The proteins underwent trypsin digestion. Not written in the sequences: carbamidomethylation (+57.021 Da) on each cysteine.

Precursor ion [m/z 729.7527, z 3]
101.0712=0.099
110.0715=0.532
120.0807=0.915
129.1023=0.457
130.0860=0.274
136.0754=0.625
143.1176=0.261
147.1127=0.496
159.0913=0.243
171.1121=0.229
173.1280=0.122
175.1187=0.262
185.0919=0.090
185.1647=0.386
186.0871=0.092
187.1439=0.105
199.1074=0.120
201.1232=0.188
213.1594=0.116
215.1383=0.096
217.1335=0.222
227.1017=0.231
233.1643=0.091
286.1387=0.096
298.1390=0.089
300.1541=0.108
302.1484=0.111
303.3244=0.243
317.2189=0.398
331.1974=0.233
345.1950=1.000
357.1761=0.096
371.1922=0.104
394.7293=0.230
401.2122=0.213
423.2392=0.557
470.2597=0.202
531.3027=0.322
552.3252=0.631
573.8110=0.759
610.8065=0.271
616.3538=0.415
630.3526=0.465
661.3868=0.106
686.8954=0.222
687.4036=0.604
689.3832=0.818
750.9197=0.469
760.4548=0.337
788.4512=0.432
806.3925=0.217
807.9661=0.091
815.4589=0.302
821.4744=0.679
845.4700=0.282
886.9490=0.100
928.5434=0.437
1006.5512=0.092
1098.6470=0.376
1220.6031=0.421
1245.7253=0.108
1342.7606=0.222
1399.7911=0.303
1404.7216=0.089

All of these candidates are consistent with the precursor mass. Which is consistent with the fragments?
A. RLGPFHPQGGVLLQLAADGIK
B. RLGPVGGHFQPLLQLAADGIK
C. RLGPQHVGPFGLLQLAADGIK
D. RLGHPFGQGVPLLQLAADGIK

RLGPQHVGPFGLLQLAADGIK, choice C. The b and y ions that match come to 9 for A, 9 for B, 20 for C and 9 for D.

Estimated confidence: 0.99
Ions assigned: 101.0712 (imm(Q)); 110.0715 (imm(H)); 120.0807 (imm(F)); 129.1023 (y1-H2O); 130.0860 (y1-NH3); 143.1176 (internal LG-CO); 147.1127 (y1); 171.1121 (internal LG); 286.1387 (internal DGI); 302.1484 (internal GPF); 317.2189 (y3); 345.1950 (b6 2+); 357.1761 (internal ADGI); 371.1922 (internal LAAD); 394.7293 (b7 2+); 423.2392 (b8 2+); 552.3252 (b5); 573.8110 (b11 2+); 630.3526 (b12 2+); 661.3868 (a6); 686.8954 (b13 2+); 687.4036 (y7); 689.3832 (b6); 750.9197 (b14 2+); 760.4548 (a7); 788.4512 (b7); 815.4589 (y8); 845.4700 (b8); 928.5434 (y9); 1098.6470 (y11); 1245.7253 (y12); 1342.7606 (y13); 1399.7911 (y14)